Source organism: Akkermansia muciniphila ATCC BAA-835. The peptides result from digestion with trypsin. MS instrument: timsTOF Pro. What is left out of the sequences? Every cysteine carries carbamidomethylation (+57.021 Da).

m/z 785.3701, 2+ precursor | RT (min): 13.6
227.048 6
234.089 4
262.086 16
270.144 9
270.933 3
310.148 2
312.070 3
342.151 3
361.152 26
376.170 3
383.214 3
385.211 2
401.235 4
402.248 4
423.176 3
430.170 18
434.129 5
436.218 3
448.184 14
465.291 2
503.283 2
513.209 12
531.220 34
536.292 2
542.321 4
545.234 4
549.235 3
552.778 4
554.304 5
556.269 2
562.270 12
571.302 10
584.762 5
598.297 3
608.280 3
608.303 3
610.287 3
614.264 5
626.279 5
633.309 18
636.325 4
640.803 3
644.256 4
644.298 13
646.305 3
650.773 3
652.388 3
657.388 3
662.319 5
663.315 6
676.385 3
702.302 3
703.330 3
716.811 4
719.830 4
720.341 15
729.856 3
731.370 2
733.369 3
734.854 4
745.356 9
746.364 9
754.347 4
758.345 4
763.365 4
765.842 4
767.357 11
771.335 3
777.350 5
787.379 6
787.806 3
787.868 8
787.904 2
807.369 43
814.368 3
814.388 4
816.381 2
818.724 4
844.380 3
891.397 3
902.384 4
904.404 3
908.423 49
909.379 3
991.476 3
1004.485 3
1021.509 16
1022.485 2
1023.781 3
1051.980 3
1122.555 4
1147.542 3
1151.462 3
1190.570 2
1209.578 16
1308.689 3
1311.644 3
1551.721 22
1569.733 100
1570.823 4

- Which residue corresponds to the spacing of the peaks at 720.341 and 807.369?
  Gap: 87.028 | Match: serine (S) | Residue mass: 87.032

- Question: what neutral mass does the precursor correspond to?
  By the relation M = (m/z − 1.00728) × 2, M is 1568.726 Da.

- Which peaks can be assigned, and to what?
  402.248 y3
562.270 y4
633.309 y5
720.341 y6
807.369 y7
908.423 y8
1021.509 y9
1122.555 y10
1209.578 y11
734.854 y13 2+
262.086 b2
361.152 b3
448.184 b4
549.235 b5
662.319 b6
763.365 b7
703.330 y6-NH3
891.397 y8-NH3
1004.485 y9-NH3
552.778 y10-H2O 2+
430.170 b4-H2O
531.220 b5-H2O
644.298 b6-H2O
745.356 b7-H2O
234.089 a2
1569.733 p

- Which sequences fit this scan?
  TCVSTLTSSACLNR - 0.99

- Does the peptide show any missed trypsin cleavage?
  Zero missed sites.